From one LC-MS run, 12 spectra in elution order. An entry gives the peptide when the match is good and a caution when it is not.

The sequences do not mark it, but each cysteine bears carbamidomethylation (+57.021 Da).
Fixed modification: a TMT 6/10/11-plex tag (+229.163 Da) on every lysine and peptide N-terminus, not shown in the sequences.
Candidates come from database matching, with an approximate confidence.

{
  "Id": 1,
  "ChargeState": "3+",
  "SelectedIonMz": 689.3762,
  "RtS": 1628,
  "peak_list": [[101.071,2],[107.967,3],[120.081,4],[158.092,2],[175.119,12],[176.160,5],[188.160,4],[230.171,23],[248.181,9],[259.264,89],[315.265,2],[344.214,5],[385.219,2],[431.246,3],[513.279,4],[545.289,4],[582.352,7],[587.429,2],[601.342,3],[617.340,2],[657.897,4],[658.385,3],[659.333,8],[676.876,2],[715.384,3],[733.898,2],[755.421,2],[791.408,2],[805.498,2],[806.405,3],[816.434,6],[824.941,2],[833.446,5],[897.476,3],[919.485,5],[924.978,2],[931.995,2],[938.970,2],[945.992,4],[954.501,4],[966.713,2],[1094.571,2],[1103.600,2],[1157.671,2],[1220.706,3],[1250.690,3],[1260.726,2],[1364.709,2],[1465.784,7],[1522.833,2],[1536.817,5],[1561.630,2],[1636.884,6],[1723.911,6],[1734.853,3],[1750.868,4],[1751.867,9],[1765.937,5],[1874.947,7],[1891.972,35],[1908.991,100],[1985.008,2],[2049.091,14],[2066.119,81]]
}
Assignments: 175.119 = y1 +R, 601.342 = y5, 715.384 = y6 +N, 816.434 = y7 +T, 1260.726 = y9 +SK, 344.214 = b1 +N, 431.246 = b2 +S, 545.289 = b3 +N, 659.333 = b4 +N, 806.405 = b5 +F, 1250.690 = b7 +SK, 1465.784 = b9 +TN, 1536.817 = b10 +A, 158.092 = y1-NH3, 385.219 = y3-NH3, 513.279 = y4-NH3, 617.340 = b7-NH3++, 2066.119 = p, 101.071 = immonium Q, 120.081 = immonium F, 230.171 = cleaved tag
Top hit: NSNNFSKTNAQQVR
Certainty: firm
Explained intensity: 33% | Measured neutral mass: 2065.107 Da | Order not shown by the fragments: S6-K7, Q11-V13

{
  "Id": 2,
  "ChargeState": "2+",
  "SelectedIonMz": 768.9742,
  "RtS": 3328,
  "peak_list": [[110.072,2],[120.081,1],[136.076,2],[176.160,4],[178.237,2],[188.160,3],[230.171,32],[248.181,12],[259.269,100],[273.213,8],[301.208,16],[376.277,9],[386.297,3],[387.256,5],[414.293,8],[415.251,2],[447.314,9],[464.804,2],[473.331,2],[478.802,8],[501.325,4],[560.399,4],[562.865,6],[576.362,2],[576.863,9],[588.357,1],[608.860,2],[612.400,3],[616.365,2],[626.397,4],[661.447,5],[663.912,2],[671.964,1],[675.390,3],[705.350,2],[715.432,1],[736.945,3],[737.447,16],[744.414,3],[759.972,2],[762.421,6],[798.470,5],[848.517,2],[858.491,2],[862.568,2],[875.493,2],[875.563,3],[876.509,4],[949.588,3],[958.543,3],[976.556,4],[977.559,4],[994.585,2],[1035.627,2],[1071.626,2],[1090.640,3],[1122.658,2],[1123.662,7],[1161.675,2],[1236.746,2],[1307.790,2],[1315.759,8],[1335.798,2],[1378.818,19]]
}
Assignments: 376.277 = y1 +K, 447.314 = y2 +A, 560.399 = y3 +I, 661.447 = y4 +T, 1035.627 = y8, 1122.658 = y9 +S, 301.208 = b1 +A, 414.293 = b2 +I, 501.325 = b3 +S, 588.357 = b4 +S, 675.390 = b5 +S, 762.421 = b6 +S, 976.556 = b8 +IT, 744.414 = b6-H2O, 958.543 = b8-H2O, 1071.626 = b9-H2O, 273.213 = a1, 386.297 = a2, 473.331 = a3, 230.171 = cleaved tag, 977.559 = b8 M+1, 1123.662 = y9 M+1
Top hit: AISSSSITIAK at M+1
Certainty: firm
Explained intensity: 35% | Measured neutral mass: 1535.934 Da (M+1 peak) | Order not shown by the fragments: none

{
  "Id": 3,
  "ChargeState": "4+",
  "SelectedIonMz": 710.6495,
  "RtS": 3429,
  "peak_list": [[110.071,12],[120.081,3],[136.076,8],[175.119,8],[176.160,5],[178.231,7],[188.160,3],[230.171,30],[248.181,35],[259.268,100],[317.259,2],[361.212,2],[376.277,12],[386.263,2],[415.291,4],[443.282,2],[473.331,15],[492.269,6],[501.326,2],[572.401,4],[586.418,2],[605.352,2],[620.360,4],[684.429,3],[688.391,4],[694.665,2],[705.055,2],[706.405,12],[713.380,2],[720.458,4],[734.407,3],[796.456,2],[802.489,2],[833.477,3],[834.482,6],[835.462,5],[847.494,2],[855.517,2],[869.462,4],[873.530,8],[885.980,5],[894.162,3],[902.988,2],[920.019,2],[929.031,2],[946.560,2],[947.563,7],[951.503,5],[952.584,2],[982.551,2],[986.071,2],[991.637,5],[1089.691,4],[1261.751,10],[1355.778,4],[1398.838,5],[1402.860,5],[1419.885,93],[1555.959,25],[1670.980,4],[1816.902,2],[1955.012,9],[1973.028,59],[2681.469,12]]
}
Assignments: 175.119 = y1 +R, 720.458 = y6, 1555.959 = y11, 1670.980 = y12 +D, 929.031 = y14++ +GE, 492.269 = b2 +FD, 605.352 = b3 +L, 706.405 = b4 +T, 869.462 = b5 +Y, 982.551 = b6 +I, 920.019 = y14-H2O++, 688.391 = b4-H2O, 110.071 = immonium H, 120.081 = immonium F, 136.076 = immonium Y, 230.171 = cleaved tag
Top hit: FDLTYIGEDGKQHRPVVIHR at M+1
Certainty: good
Explained intensity: 21% | Measured neutral mass: 2838.569 Da (M+1 peak) | Order not shown by the fragments: F1-D2, G7-E8, G10-R14, P15-H19

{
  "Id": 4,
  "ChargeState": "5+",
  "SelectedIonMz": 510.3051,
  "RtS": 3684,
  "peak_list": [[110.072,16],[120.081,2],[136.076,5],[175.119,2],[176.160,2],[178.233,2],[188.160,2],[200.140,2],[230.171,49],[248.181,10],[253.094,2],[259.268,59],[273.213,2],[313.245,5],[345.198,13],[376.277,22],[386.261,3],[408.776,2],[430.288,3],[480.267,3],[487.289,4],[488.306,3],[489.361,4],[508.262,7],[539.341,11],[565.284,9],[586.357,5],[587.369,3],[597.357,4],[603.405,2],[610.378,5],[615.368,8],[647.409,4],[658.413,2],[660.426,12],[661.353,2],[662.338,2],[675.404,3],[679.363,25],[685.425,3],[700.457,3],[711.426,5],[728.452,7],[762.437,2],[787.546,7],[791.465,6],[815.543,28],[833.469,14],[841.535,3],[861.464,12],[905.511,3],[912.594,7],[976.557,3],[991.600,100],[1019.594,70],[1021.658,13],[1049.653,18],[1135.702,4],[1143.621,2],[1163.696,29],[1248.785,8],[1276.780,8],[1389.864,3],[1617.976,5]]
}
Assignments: 376.277 = y1 +K, 489.361 = y2 +I, 603.405 = y3 +N, 660.426 = y4 +G, 791.465 = y5 +M, 345.198 = b1 +D, 815.543 = b3 +IK, 912.594 = b4 +P, 1049.653 = b5 +H, 1163.696 = b6 +N, 1276.780 = b7 +I, 1389.864 = b8 +L, 1617.976 = b10 +ID, 430.288 = a2, 787.546 = a3, 1021.658 = a5, 1135.702 = a6, 1248.785 = a7, 110.072 = immonium H, 230.171 = cleaved tag
Top hit: DIKPHNILIDHMGNIK at M+2
Certainty: firm
Explained intensity: 38% | Measured neutral mass: 2546.489 Da (M+2 peak) | Order not shown by the fragments: I2-K3, I9-D10

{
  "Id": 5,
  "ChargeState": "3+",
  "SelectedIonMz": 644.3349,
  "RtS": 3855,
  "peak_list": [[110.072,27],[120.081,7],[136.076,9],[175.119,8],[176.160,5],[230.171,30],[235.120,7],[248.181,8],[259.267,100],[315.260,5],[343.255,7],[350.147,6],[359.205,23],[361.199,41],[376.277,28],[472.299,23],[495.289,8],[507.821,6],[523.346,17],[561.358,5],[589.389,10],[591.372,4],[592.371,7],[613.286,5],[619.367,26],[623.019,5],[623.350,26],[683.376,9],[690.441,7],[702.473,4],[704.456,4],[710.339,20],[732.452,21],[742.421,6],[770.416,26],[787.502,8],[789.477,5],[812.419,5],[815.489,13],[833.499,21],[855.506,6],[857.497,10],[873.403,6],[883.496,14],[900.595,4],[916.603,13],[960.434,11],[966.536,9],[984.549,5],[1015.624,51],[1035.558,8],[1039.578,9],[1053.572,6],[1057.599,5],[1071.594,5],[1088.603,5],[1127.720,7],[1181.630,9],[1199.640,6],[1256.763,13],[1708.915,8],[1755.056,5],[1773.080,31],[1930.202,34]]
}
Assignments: 175.119 = y1 +R, 361.199 = y2 +W, 613.286 = y4 +HD, 710.339 = y5 +P, 873.403 = y6 +Y, 960.434 = y7 +S, 343.255 = b1 +L, 472.299 = b2 +E, 619.367 = b3 +F, 732.452 = b4 +I, 833.499 = b5 +T, 1057.599 = b7 +HS, 815.489 = b5-H2O, 1039.578 = b7-H2O, 315.260 = a1, 591.372 = a3, 704.456 = a4, 350.147 = int(PHD), 110.072 = immonium H, 120.081 = immonium F, 136.076 = immonium Y, 230.171 = cleaved tag, 592.371 = a3 M+1
Top hit: LEFITHSYPHDWR at M+1
Certainty: firm
Explained intensity: 36% | Measured neutral mass: 1929.983 Da (M+1 peak) | Order not shown by the fragments: H10-D11

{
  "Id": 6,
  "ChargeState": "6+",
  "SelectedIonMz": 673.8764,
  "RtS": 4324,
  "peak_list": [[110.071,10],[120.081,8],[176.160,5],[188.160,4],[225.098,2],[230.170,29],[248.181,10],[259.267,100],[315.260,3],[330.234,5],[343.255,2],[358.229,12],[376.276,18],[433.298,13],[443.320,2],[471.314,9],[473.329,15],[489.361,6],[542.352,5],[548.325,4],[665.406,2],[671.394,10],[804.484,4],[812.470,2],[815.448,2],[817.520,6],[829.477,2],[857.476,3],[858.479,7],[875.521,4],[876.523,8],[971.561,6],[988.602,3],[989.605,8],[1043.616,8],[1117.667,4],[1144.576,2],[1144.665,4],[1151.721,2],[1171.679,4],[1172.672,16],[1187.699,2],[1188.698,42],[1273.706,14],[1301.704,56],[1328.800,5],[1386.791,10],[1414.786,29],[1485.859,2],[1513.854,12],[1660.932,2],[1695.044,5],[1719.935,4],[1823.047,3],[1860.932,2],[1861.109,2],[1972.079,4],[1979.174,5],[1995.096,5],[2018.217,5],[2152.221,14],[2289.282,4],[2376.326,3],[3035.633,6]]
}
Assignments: 376.276 = y1 +K, 473.329 = y2 +P, 343.255 = b1 +L, 471.314 = b3 +AG, 815.448 = b6 +TQD, 315.260 = a1, 443.320 = a3, 110.071 = immonium H, 230.170 = cleaved tag
Top hit: LAGTQDEYGRPVLLLN(deam)NKRWHDPVTETPK at M+2
Certainty: speculative
Next best: LAGTQDEYGRPVLLLNN(deam)KRWHDPVTETPK at M+2, speculative; LAGTQDEYGRPVLLLNNKRWHDPVTETPK at M+3, speculative
Deamidation and a 13C precursor both add about 1 Da.
Measured neutral mass: 4037.215 Da (M+2 peak)

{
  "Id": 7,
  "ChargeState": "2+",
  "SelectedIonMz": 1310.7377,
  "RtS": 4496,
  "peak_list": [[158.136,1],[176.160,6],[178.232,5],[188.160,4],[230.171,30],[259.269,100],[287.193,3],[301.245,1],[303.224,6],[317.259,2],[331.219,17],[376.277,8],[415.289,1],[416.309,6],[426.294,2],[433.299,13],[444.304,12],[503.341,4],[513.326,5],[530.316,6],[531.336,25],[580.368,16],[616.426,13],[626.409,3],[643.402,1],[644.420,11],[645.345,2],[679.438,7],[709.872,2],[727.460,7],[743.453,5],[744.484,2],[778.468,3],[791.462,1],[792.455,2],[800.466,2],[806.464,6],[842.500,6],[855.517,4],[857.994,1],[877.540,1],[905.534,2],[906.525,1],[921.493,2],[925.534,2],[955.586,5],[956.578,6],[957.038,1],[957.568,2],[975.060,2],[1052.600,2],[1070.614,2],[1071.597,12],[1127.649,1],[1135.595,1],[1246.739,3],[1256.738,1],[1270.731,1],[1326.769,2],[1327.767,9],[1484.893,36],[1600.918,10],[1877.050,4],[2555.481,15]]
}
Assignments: 376.277 = y1 +K, 433.299 = y2 +G, 580.368 = y3 +F, 679.438 = y4 +V, 842.500 = y5 +Y, 955.586 = y6 +I, 1070.614 = y7 +D, 1484.893 = y9 +GK, 800.466 = y10++ +N(deam), 331.219 = b1 +T, 444.304 = b2 +I, 531.336 = b3 +S, 644.420 = b4 +I, 791.462 = b5 +M(ox), 1135.595 = b8 +QTN(deam), 415.289 = y2-H2O, 1052.600 = y7-H2O, 426.294 = b2-H2O, 513.326 = b3-H2O, 626.409 = b4-H2O, 727.460 = b5-CH4SO, 855.517 = b6-CH4SO, 1071.597 = b8-CH4SO, 1877.050 = b13-CH4SO, 303.224 = a1, 416.309 = a2, 503.341 = a3, 616.426 = a4, 530.316 = int(N(deam)GK), 643.402 = int(GKDI), 645.345 = int(N(deam)GKD), 230.171 = cleaved tag
Top hit: TISIM(ox)QTN(deam)GKDIYVFGK at M+1
Certainty: good
Explained intensity: 57% | Measured neutral mass: 2619.461 Da (M+1 peak) | Order not shown by the fragments: Q6-T7, G9-K10

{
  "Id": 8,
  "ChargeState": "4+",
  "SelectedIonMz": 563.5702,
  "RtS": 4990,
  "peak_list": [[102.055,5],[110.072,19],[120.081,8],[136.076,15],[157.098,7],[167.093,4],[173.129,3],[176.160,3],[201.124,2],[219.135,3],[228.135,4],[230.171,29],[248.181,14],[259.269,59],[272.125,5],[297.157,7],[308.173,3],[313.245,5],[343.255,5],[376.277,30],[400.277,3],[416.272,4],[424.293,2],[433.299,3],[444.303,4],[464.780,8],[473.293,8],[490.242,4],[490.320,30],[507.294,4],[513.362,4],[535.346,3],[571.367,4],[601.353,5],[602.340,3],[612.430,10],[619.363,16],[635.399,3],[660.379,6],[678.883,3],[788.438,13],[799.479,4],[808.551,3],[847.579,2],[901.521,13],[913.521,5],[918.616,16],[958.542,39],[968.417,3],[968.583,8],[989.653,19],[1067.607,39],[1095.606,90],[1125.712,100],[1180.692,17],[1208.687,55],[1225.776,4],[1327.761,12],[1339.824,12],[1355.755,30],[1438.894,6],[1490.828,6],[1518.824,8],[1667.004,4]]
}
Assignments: 376.277 = y1 +K, 490.320 = y2 +N, 619.363 = y3 +E, 343.255 = b1 +L, 444.303 = b2 +T, 660.379 = b4 +SE, 788.438 = b5 +Q, 901.521 = b6 +I, 958.542 = b7 +G, 1095.606 = b8 +H, 1208.687 = b9 +L, 1355.755 = b10 +F, 1518.824 = b11 +Y, 473.293 = y2-NH3, 601.353 = y3-H2O, 602.340 = y3-NH3, 1067.607 = a8, 1180.692 = a9, 1327.761 = a10, 1490.828 = a11, 308.173 = int(IGH), 102.055 = immonium E, 110.072 = immonium H, 120.081 = immonium F, 136.076 = immonium Y, 230.171 = cleaved tag
Top hit: LTSEQIGHLFYLENK at M+1
Certainty: firm
Explained intensity: 59% | Measured neutral mass: 2250.252 Da (M+1 peak) | Order not shown by the fragments: S3-E4

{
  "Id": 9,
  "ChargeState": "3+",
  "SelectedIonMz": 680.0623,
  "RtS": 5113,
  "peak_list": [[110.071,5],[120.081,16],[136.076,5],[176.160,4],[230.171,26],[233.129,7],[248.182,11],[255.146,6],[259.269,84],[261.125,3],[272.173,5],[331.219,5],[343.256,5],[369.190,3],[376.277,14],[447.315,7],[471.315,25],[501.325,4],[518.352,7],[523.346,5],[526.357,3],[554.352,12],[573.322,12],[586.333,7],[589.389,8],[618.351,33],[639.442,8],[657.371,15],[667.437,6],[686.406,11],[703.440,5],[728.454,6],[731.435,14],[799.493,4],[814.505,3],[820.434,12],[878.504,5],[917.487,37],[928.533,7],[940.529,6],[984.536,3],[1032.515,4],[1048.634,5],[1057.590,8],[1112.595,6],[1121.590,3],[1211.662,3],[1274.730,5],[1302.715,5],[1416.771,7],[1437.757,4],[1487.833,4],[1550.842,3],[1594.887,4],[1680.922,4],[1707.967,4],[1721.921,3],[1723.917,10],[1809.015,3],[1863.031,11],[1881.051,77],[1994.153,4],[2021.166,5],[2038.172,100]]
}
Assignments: 376.277 = y1 +K, 523.346 = y2 +F, 984.536 = y6, 1112.595 = y8 +GA, 1211.662 = y9 +V, 1594.887 = y13, 1707.967 = y14 +L, 331.219 = b1 +T, 501.325 = b3 +LG, 728.454 = b5 +IN, 1416.771 = b12, 2038.172 = p, 120.081 = immonium F, 230.171 = cleaved tag
Top hit: TLGINVVGAPENVFK plus a sodium ion in place of a proton (+21.982 Da), site not determined
Certainty: tentative
Measured neutral mass: 2037.165 Da

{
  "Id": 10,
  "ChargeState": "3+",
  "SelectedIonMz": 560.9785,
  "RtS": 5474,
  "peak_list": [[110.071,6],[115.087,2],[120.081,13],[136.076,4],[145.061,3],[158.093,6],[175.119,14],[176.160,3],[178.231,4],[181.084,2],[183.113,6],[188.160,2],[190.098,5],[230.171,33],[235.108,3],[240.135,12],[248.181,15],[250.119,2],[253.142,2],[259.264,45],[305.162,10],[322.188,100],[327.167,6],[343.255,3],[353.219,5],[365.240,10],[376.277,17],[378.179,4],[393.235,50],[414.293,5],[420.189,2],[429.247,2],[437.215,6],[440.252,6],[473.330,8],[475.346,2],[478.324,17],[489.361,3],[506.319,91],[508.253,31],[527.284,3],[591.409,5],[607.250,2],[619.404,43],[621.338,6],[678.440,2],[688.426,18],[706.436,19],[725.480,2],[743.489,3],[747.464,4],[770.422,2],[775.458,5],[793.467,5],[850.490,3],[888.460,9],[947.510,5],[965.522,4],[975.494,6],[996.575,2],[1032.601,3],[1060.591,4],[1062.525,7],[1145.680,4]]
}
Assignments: 175.119 = y1 +R, 322.188 = y2 +F, 437.215 = y3 +D, 508.253 = y4 +A, 621.338 = y5 +L, 888.460 = y8 +GN(-nh3)L, 975.494 = y9 +S, 1062.525 = y10 +S, 393.235 = b1 +Y, 506.319 = b2 +I, 619.404 = b3 +I, 706.436 = b4 +S, 793.467 = b5 +S, 850.490 = b6 +G, 947.510 = b7 +N(-nh3), 1060.591 = b8 +L, 158.093 = y1-NH3, 305.162 = y2-NH3, 420.189 = y3-NH3, 688.426 = b4-H2O, 775.458 = b5-H2O, 365.240 = a1, 478.324 = a2, 591.409 = a3, 678.440 = a4, 1032.601 = a8, 145.061 = int(SG), 120.081 = immonium F, 136.076 = immonium Y, 230.171 = cleaved tag
Top hit: YIISSGN(-nh3)LLADFR
Certainty: fair
Measured neutral mass: 1679.914 Da

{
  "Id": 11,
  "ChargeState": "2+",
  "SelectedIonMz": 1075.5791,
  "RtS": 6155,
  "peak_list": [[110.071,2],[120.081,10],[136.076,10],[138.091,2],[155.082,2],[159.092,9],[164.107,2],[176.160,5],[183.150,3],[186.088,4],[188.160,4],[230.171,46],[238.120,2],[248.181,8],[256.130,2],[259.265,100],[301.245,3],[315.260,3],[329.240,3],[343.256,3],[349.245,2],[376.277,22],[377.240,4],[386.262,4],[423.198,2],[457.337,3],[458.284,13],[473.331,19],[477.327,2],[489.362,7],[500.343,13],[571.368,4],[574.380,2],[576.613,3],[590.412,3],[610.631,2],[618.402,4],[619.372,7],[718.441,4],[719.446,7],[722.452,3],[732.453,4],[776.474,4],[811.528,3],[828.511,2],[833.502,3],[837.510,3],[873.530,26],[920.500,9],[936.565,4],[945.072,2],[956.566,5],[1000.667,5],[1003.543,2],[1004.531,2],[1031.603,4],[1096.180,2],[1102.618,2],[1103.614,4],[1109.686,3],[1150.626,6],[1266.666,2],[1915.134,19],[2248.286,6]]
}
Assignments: 376.277 = y1 +K, 473.331 = y2 +P, 574.380 = y3 +T, 343.256 = b1 +I, 458.284 = b2 +D, 571.368 = b3 +L, 718.441 = b4 +F, 920.500 = b6 +SD, 315.260 = a1, 120.081 = immonium F, 136.076 = immonium Y, 230.171 = cleaved tag, 719.446 = b4 M+1
Top hit: IDLFSDM(ox)VYVFTPK at M+1
Certainty: good
Explained intensity: 32% | Measured neutral mass: 2149.144 Da (M+1 peak) | Order not shown by the fragments: S5-D6, M7-F11

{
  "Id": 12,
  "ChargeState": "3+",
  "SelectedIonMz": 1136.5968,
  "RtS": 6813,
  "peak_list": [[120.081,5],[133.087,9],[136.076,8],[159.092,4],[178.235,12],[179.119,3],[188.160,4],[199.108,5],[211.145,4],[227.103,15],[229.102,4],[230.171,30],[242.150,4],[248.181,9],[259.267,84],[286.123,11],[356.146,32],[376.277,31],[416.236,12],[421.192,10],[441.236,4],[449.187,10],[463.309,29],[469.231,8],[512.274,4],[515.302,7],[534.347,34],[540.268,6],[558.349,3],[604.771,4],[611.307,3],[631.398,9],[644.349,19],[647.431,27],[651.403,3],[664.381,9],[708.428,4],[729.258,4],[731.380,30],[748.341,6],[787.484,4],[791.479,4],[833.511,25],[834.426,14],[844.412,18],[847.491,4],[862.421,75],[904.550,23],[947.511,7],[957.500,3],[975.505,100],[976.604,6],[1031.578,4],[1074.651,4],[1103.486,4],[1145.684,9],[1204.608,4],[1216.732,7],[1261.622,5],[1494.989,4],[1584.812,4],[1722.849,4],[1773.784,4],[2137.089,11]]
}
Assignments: 376.277 = y1 +K, 463.309 = y2 +S, 534.347 = y3 +A, 647.431 = y4 +L, 833.511 = y5 +W, 904.550 = y6 +A, 1074.651 = y8 +VA, 1145.684 = y9 +A, 1216.732 = y10 +A, 416.236 = b2 +AD, 515.302 = b3 +V, 644.349 = b4 +E, 731.380 = b5 +S, 862.421 = b6 +M, 975.505 = b7 +I, 844.412 = b6-H2O, 957.500 = b7-H2O, 834.426 = a6, 947.511 = a7, 199.108 = int(EP-CO), 211.145 = int(IP), 227.103 = int(EP), 229.102 = int(PM), 242.150 = int(AAV), 286.123 = int(PMG), 356.146 = int(EPE), 449.187 = int(PMGY), 469.231 = int(PEEI), 540.268 = int(PEEIA), 611.307 = int(PEEIAA), 136.076 = immonium Y, 159.092 = immonium W, 230.171 = cleaved tag
Top hit: ADVESMIPMGYIGEPEEIAAVAAWLASK at M+1
Certainty: firm
Explained intensity: 71% | Measured neutral mass: 3406.769 Da (M+1 peak) | Order not shown by the fragments: A1-D2, P8-I18, V21-A22

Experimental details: The sample material stems from Bacillus subtilis PY79. Sample details: strain: PY79; material: mature spores; extract: high pH reversed-phase peptide fraction; fraction: 6. Digestion of the proteins employed trypsin. Data acquired on Orbitrap Fusion.